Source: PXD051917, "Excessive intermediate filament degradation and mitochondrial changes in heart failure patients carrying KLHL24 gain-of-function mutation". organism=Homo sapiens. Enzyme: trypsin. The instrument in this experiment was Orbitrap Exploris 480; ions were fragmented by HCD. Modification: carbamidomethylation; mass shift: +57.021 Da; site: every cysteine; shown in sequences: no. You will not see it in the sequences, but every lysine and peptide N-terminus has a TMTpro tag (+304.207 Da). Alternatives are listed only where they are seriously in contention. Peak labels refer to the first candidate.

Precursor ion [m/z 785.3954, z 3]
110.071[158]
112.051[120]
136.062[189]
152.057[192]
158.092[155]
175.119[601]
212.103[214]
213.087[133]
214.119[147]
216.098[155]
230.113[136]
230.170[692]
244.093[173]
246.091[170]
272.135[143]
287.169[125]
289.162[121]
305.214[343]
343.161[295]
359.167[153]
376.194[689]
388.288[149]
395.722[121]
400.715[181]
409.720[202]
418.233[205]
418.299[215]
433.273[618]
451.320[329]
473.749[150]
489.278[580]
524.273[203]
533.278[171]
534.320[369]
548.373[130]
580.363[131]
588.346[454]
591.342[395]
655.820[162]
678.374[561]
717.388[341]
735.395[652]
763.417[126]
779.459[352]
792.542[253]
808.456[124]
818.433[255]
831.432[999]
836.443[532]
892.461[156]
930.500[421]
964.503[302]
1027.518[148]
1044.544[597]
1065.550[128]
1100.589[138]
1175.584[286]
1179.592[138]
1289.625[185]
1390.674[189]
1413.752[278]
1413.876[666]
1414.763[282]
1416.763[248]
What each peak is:
175.119  y1
289.162  y2
376.194  y3
489.278  y4
588.346  y5
717.388  y6
831.432  y7
930.500  y8
1044.544  y9
1175.584  y10
1289.625  y11
1390.674  y12
433.273  b1
534.320  b2
591.342  b3
678.374  b4
735.395  b5
836.443  b6
964.503  b7
1065.550  b8
1179.592  b9
158.092  y1-17
272.135  y2-17
359.167  y3-17
1027.518  y9-17
818.433  b6-18
212.103  int. TQ-18
214.119  int. NV
216.098  int. TN
230.113  int. TQ
244.093  int. NE
246.091  int. NM
343.161  int. VNE
305.214  intact tag
Candidate: QTGSGTQTNMNVNEVISNR, very strong, 99%
Mods: only the fixed ones; Chemical formula: C88[13C]7H161N29[15N]2O36S; Calculated monoisotopic mass: 2353.1617 Da; Error: +1.1 ppm; Bonds covered: 18 of 18; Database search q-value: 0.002; Protein match: Fumarate hydratase, mitochondrial (FH, P07954); Organism: Homo sapiens; Termini: one end was not made by the enzyme; Order taken from the database: none